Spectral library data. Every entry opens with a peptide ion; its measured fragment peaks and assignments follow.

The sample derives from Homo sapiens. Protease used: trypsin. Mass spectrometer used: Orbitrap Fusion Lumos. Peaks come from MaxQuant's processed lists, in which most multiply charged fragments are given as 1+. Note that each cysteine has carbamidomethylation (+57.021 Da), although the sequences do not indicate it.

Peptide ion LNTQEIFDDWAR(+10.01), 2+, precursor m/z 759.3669
> 136.0759 12
> 159.0918 12 [imm(W)]
> 183.1125 10
> 201.1232 9
> 211.1071 10 [b2-NH3]
> 212.1032 9 [internal-TQ-H2O]
> 216.0980 14 [internal-NT]
> 228.1343 42 [b2]
> 230.1138 22 [internal-TQ]
> 279.1335 9
> 286.1409 8
> 299.0614 36
> 300.1710 31
> 311.1721 11 [b3-H2O]
> 329.1816 17 [b3]
> 359.0277 11
> 414.2592 8
> 415.0359 14
> 429.0882 14
> 442.2444 16 [y3]
> 504.1084 11
> 532.2866 8
> 557.2719 16 [y4]
> 569.2573 8 [b5-NH3]
> 574.2265 9
> 575.2273 13
> 643.3194 23
> 646.3284 20
> 672.2991 31 [y5]
> 739.3885 16
> 741.3982 25
> 742.3845 22
> 756.4046 16
> 819.3665 100 [y6]
> 932.4498 92 [y7]
> 1043.4764 10 [y8-H2O]
> 1061.4928 91 [y8]
> 1172.5302 11 [y9-NH3]
> 1189.5521 21 [y9]
> 1290.6025 36 [y10]
Certainty: 99%

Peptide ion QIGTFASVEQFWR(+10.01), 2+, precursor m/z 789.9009
> 120.0809 10 [imm(F)]
> 147.9854 8
> 147.9937 11
> 148.0028 11
> 148.0110 17
> 148.0204 38
> 148.0402 62
> 148.0493 42
> 148.0586 19
> 148.0671 11
> 148.0759 12
> 148.0843 9
> 185.1272 8 [y1]
> 196.1442 7
> 197.1282 8
> 200.1393 25
> 214.1551 28 [a2]
> 228.1343 18
> 242.1501 9 [b2]
> 282.1803 89
> 285.1559 17
> 365.1813 7
> 383.1910 8 [b4-NH3]
> 512.2500 8
> 646.3336 8 [y4]
> 662.7919 8
> 775.3802 14 [y5]
> 809.4393 38
> 874.4448 12 [y6]
> 922.5232 21
> 961.4783 62 [y7]
> 1032.5157 66 [y8]
> 1051.5654 15
> 1179.5826 33 [y9]
> 1180.6036 52
> 1337.6523 100 [y11]
> 1350.7125 21
> 1438.6042 21
> 1542.7823 15
> 1560.7863 96
Certainty: 99%

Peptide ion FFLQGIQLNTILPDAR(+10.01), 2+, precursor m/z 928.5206
> 115.0365 9
> 120.0809 8 [imm(F)]
> 178.2531 8
> 239.1620 6
> 242.1498 11 [internal-LQ]
> 256.1643 42 [y2]
> 267.1499 22 [a2]
> 268.1659 9
> 295.1445 31 [b2]
> 446.2424 6 [internal-FLQG]
> 468.2449 57 [y4]
> 495.3438 8
> 581.3290 35 [y5]
> 631.1548 6
> 795.4574 20 [y7]
> 805.4103 7
> 822.8024 6
> 849.7623 6
> 874.5928 9
> 892.5684 7
> 909.5042 40 [y8]
> 910.5945 13
> 947.5428 6 [b8]
> 975.6059 10
> 1022.5884 58 [y9]
> 1048.8348 9
> 1088.5667 9
> 1133.6239 14 [y10-NH3]
> 1134.5685 9
> 1150.6477 89 [y10]
> 1263.7369 10 [y11]
> 1274.6733 34
> 1281.5400 6
> 1320.7531 100 [y12]
> 1431.7935 6 [y13-NH3]
> 1448.8088 21 [y13]
> 1485.8591 6 [b13]
> 1516.9960 6
> 1541.8414 8
> 1760.2856 6
Certainty: 99%